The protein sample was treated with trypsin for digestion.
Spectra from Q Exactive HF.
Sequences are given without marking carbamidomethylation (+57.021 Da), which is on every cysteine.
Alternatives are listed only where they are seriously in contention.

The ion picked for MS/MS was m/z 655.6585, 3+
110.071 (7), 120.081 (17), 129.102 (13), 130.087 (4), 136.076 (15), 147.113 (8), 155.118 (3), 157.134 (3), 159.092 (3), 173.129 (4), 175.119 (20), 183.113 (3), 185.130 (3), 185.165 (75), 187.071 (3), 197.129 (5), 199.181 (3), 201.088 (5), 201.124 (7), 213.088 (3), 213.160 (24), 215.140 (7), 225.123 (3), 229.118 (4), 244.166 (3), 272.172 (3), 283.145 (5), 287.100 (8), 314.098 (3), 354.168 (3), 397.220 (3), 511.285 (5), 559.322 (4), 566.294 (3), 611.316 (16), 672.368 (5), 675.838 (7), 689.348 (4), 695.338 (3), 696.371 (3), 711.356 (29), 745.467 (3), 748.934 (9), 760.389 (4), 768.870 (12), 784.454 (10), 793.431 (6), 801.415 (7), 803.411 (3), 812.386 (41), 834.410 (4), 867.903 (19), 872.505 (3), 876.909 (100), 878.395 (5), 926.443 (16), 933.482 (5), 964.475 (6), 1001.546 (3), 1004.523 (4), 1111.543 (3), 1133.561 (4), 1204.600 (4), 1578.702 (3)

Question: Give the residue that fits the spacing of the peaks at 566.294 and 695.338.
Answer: Gap: 129.044 | Match: glutamate (E) | Residue mass: 129.043

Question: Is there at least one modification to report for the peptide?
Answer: The answer is no.

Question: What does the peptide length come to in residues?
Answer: The peptide has 17 residues.

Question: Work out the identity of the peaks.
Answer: y1 = 175.12, y4 = 566.29, y5 = 695.34, y10++ = 611.32, y11++ = 675.84, y12++ = 711.36, y13++ = 768.87, y14++ = 812.39, y15++ = 876.91, y16++ = 926.44, b2 = 213.16, y6-NH3 = 834.41, y7-NH3 = 933.48, y8-NH3 = 1004.52, y9-NH3 = 1133.56, y10-NH3 = 1204.60, y15-H2O++ = 867.90, a2 = 185.17, int. DA = 187.07, int. AE = 201.09, int. VE-CO = 201.12, int. VE = 229.12, Imm-Y = 136.08

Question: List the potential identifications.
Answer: LVESDAEAEAVREVYER
Chance of being right: 99%
Next best: -

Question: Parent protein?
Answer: Crooked neck-like protein 1 (CRNKL1, Q9BZJ0), residues 500 to 516.